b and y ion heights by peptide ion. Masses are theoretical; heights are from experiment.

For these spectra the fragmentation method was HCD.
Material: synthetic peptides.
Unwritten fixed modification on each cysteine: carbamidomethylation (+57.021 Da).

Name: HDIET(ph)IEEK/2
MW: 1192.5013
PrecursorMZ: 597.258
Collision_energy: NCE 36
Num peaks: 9
147.113 41 y1
253.093 100 b2
276.155 36 y2
366.177 29 b3
405.198 17 y3
495.220 25 b4
518.282 12 y4
918.360 3 b7
1056.450 3 y8

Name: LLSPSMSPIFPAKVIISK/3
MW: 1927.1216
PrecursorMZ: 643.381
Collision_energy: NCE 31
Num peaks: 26
147.113 12 y1
227.175 78 b2
234.145 21 y2
314.207 30 b3
347.229 10 y3
428.287 27 y8++
460.313 8 y4
501.821 15 y9++
559.381 4 y5
606.889 45 y11++
629.333 2 b6
650.405 40 y12++
687.476 6 y6
715.926 22 y13++
758.513 5 y7
759.442 50 y14++
807.968 97 y15++
851.484 100 y16++
855.566 50 y8
908.026 11 y17++
1002.635 18 y9
1115.719 5 y10
1212.771 47 y11
1299.803 15 y12
1468.823 3 b14
1517.876 3 y14